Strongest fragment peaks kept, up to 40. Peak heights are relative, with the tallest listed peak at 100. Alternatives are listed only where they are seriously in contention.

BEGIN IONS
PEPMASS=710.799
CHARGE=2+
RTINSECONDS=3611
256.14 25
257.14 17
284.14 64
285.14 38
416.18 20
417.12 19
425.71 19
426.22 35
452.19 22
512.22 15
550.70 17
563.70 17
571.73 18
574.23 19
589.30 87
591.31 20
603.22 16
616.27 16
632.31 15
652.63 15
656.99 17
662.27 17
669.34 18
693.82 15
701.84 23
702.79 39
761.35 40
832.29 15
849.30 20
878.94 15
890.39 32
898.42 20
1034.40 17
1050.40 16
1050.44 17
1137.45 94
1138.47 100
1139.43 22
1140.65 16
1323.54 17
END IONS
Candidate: PWSC(cam)EGDIWDR
Assignment confidence: secure
Other possibilities: none found
Mods: carbamidomethylation on C4
Monoisotopic mass: 1419.5877 Da
Backbone bonds with an ion: 6 of 10
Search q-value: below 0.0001
Termini: one end was not made by the enzyme
Order taken from the database: G6-D7, I8-R11
Labelled peaks:
y(4): 589.30
y(6): 761.35
y(7): 890.39
y(8): 1050.44
y(9): 1137.45
y(10): 1323.54
y(10)²⁺: 662.27
b(2): 284.14
b(7): 832.29
a(2): 256.14

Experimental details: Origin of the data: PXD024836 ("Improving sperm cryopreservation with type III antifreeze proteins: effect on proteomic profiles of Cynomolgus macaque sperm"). Sample details: organism: Macaca fascicularis; material: sperm. The proteins underwent trypsin digestion. The mass spectrometer used for acquisition was timsTOF Pro.